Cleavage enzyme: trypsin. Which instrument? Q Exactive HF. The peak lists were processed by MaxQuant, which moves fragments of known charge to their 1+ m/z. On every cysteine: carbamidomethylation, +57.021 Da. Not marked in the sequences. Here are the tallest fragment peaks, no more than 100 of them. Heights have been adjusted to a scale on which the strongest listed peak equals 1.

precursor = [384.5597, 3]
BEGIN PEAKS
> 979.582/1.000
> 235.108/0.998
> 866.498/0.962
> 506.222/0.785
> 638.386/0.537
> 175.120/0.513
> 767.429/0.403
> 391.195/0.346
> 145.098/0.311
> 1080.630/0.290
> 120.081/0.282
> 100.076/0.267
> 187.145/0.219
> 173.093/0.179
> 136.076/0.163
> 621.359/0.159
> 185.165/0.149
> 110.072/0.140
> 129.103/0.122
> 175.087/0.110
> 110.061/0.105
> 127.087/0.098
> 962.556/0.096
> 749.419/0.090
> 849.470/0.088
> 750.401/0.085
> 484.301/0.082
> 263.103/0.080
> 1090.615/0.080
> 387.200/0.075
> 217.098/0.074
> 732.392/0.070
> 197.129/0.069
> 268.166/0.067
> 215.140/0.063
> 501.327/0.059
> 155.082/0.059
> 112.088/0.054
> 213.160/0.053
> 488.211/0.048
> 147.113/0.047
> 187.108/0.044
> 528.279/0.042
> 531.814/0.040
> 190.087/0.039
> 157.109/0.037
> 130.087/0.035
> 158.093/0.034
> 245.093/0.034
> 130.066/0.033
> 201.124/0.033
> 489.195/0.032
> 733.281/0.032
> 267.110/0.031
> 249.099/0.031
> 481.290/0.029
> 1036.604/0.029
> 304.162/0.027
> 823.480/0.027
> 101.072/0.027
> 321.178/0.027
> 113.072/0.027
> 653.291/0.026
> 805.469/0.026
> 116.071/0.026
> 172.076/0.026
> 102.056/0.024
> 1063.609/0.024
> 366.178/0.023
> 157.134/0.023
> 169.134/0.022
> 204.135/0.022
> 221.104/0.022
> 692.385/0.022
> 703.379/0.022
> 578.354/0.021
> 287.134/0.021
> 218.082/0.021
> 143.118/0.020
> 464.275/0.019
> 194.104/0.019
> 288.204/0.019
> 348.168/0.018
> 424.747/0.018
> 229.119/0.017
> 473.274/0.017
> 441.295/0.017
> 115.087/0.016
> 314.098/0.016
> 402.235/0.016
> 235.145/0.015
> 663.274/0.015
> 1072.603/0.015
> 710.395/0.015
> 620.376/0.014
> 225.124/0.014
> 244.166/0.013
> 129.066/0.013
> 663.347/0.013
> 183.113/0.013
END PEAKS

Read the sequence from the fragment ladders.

A neutral mass of 1150.657 Da follows from the precursor at m/z 384.5597 with charge 3+.

y ions, from the C-terminus, starting at water plus a proton (19.018):
y1 175.120: +156.102 = R
y(n) 501.327: +326.207 = an open gap
y(n) 638.386: +137.059 = H
y(n) 767.429: +129.043 = E
y(n) 866.498: +99.069 = V
y(n) 979.582: +113.084 = L/I
y(n) 1080.630: +101.048 = T
Whole peptide (MH+) minus the last y ion: 71.03 = A

Combined: ATLVEH[gap 326.207]R. These steps give only the mass of each gap. I and L are not distinguished.

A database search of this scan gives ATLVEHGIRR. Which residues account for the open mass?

Gap 326.207 -> GIR (326.207)
The peptide's calculated mass is 1150.657 Da.

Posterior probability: 99%
Assigned peaks:
- 979.582: y(8)
- 866.498: y(7)
- 638.386: y(5)
- 175.120: y(1)
- 767.429: y(6)
- 145.098: a(2)
- 1080.630: y(9)
- 187.145: int. TL-CO
- 173.093: b(2)
- 621.359: y(5)-NH3
- 185.165: int. LV-CO
- 110.072: H immonium
- 962.556: y(8)-NH3
- 749.419: y(6)-H2O
- 849.470: y(7)-NH3
- 750.401: y(6)-NH3
- 484.301: y(4)-NH3
- 197.129: int. TL-H2O
- 268.166: b(3)-H2O
- 215.140: int. TL
- 501.327: y(4)
- 155.082: b(2)-H2O
- 112.088: R-NH3 immonium
- 213.160: int. LV
- 531.814: y(9)-H2O++
- 157.109: y(1)-H2O
- 158.093: y(1)-NH3
- 201.124: int. VE-CO
- 267.110: int. EH
- 249.099: int. EH-H2O
- 481.290: y(8)-H2O++
- 102.056: E immonium
- 1063.609: y(9)-NH3
- 366.178: int. VEH
- 464.275: int. HGIR
- 348.168: int. VEH-H2O
- 424.747: y(7)-H2O++
- 229.119: int. VE